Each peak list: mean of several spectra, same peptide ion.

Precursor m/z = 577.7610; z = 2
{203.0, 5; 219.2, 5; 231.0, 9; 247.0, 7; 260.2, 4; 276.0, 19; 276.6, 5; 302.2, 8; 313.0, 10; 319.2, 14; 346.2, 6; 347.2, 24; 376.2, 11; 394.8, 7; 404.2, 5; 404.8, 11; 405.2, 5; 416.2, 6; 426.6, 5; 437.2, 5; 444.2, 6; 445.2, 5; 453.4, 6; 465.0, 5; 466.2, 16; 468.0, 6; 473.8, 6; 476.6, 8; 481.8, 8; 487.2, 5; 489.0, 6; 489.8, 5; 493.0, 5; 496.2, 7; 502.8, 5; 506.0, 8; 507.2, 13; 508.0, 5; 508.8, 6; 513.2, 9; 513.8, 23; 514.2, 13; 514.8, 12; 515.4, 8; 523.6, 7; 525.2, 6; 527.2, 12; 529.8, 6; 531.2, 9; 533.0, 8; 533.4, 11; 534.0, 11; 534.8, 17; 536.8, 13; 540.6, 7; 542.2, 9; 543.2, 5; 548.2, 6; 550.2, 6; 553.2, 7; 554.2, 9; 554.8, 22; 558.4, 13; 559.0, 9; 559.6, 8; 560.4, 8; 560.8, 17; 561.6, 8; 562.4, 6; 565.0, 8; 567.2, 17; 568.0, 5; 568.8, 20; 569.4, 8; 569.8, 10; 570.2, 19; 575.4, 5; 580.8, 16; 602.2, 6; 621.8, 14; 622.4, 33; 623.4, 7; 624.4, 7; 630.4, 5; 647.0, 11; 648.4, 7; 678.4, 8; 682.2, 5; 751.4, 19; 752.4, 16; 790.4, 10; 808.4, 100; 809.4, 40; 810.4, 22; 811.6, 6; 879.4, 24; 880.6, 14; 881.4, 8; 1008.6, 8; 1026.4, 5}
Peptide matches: {"AGFAGEDC[Carbamidomethyl]SIK": "99%"}
Mods: carbamidomethylation on C8 | Elemental formula: C48H75N13O18S | Calculated monoisotopic mass: 1153.5074 Da | Bond coverage: 7 of 10 | Residues the ladder does not order: A1-G2, C8-S9, I10-K11
Identified fragments: y2 at 260.2, b3 at 276.0, a4 at 319.2, b4 or y3 at 347.2, y6++ or a5 at 376.2, b5 at 404.2, y7++ at 404.8, y4 at 507.2, y9++ at 513.8, b6 or y10-H2O++ at 533.4, prec-H2O++ at 568.8, y5 at 622.4, y5 13C at 623.4, b7-H2O at 630.4, b7 at 648.4, y6 at 751.4, b8-H2O or y7-H2O at 790.4, y7 at 808.4, y7 13C at 809.4, y8 at 879.4, y8 13C at 880.6, b10 or y9-H2O at 1008.6, y9 at 1026.4

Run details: Source organism: Danio rerio. Fragmented using CID. Fragments were measured at unit resolution, so match them within 0.5 m/z.